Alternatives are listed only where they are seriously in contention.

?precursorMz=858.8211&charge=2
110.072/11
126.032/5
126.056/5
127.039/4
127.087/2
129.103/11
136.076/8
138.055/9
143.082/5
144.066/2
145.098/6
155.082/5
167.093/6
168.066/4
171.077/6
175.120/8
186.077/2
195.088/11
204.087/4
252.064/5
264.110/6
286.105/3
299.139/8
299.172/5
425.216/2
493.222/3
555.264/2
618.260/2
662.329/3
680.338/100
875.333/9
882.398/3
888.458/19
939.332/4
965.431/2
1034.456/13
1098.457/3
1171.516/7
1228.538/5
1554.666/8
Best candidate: YYGHS[Phospho]M[Oxidation]SDPGTSYR 85%; YYGHSM[Oxidation]S[Phospho]DPGTSYR 5%
The doubt is over which residue is modified.
Chemical formula: C70H98N19O28PS
Calculated mass: 1715.6287 Da
Precursor mass error: -0.6 ppm
Share of listed intensity explained: 55%
Bond coverage: 4 of 13
Source protein: Pyruvate dehydrogenase E1 component subunit alpha (A0A913XX10)
Taxon: Exaiptasia diaphana
Neutral mass: 1715.628 Da
Residues whose order the peaks leave open: Y1-M6, S7-D8, P9-T11, S12-Y13
Peaks accounted for for the first candidate: 110.072 imm H, 127.087 internal-PG-CO, 136.076 imm Y, 155.082 internal-PG, 167.093 internal-GH-CO, 175.120 y1, 195.088 internal-GH, 299.139 a2, 425.216 y3, 618.260 y11-H3PO4²⁺, 662.329 y6-H2O, 680.338 y6, 882.398 y8, 939.332 b8-H3PO4, 965.431 y9-CH4SO, 1098.457 y10-H3PO4

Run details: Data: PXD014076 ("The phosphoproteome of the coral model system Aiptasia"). Organism: Exaiptasia diaphana. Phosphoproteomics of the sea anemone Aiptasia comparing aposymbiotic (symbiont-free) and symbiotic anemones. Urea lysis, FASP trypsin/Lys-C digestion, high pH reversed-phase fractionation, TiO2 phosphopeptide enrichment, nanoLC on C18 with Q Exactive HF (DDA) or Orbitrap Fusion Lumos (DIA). The sample: material: whole anemones; extract: TiO2 phosphopeptide enrichment after high pH fractionation. Peptides were generated by digestion with trypsin. These are deconvoluted peaks, so an ion of higher charge, the precursor included, can appear at its 1+ m/z.